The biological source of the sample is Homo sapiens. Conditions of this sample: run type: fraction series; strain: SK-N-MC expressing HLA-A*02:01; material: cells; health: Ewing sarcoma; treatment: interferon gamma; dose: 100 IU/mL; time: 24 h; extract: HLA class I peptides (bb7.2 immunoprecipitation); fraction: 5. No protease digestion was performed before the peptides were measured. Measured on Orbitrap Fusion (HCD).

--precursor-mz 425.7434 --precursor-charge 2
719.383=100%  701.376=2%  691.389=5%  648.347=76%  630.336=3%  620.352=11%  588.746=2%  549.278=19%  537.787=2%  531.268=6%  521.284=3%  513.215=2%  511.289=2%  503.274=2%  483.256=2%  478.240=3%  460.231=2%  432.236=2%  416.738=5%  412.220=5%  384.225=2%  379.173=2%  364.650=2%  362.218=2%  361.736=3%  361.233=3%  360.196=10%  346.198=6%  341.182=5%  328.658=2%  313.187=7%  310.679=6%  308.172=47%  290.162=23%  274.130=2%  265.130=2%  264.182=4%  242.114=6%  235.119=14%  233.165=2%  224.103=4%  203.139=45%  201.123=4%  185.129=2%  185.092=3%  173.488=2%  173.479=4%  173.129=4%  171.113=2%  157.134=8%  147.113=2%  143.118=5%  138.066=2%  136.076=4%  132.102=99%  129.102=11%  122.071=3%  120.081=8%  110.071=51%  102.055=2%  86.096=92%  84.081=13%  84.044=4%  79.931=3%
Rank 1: AVHPSGVAL
Reliability: very high, 98%
Mass error: +1.6 ppm
Explained intensity: 82%
Bonds covered: 5 of 8
Organism: Homo sapiens
Measured neutral mass: 849.472 Da
Peak annotations:
immonium L/I: 86.096
immonium H: 110.071
y1: 132.102
a2: 143.118
b2: 171.113
PS internal: 185.092
y2-H2O: 185.129
y2: 203.139
PSG-H2O internal: 224.103
HP internal: 235.119
PSG internal: 242.114
b3-H2O: 290.162
b3: 308.172
PSGV internal: 341.182
b8²⁺: 360.196
HPSG internal: 379.173
PSGVA internal: 412.220
precursor-H2O²⁺: 416.738
a6: 521.284
b6-H2O: 531.268
b6: 549.278
a7: 620.352
b7-H2O: 630.336
b7: 648.347
a8: 691.389
b8-H2O: 701.376
b8: 719.383